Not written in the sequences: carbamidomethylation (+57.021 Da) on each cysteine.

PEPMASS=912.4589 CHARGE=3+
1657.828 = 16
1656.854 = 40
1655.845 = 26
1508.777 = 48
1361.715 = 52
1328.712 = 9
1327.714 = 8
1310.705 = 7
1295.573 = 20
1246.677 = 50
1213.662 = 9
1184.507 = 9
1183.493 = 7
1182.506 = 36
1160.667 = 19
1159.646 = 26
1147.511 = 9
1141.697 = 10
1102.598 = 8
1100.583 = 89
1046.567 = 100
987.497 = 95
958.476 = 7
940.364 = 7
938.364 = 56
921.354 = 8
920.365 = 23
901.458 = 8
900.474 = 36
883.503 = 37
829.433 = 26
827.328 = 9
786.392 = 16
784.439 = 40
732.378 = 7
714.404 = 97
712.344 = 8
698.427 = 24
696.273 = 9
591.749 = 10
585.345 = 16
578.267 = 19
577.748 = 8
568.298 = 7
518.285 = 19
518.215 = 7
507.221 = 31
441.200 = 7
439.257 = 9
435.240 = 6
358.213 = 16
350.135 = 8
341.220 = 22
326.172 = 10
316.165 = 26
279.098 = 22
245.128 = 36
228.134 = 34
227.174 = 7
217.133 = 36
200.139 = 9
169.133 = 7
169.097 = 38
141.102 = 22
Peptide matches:
1) YDATGGMGGQPFILNIISADPVELEK, probability 99%
Modifications: none | Chemical formula: C122H191N29O40S | Calculated monoisotopic mass: 2734.3524 Da | Error: +0.9 ppm | Intensity explained: 44% | Bonds covered: 14 of 25 | Source protein: Transporter (B9G79_04070, A0A1Z3N5N6) | Precursor neutral mass: 2734.355 Da | Residues whose order the peaks leave open: Y1-D2, T4-M7, G8-Q10, P11-F12, P21-V22, E23-K26
Identified fragments:
| m/z | ion |
|---|---|
| 518.285 | y4 |
| 714.404 | y6 |
| 829.433 | y7 |
| 900.474 | y8 |
| 987.497 | y9 |
| 1100.583 | y10 |
| 1213.662 | y11 |
| 1327.714 | y12 |
| 279.098 | b2 |
| 350.135 | b3 |
| 696.273 | b7 |
| 938.364 | b10 |
| 1182.506 | b12 |
| 1295.573 | b13 |
| 1310.705 | y12-NH3 |
| 920.365 | b10-H2O |
| 921.354 | b10-NH3 |
| 326.172 | int(PVE) |
| 341.220 | int(ILN) |
| 358.213 | int(PFI) |
| 439.257 | int(PVEL) |
| 441.200 | int(DPVE) |
| 568.298 | int(PVELE) |
| 698.427 | int(PFILNI) |
| 1328.712 | y12 13C |

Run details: The sample: organism: Bdellovibrio bacteriovorus; material: cells; extract: whole cell extract; method: Q Exactive, HCD, 120 min gradient. The protease here was trypsin. Fragmentation used: HCD.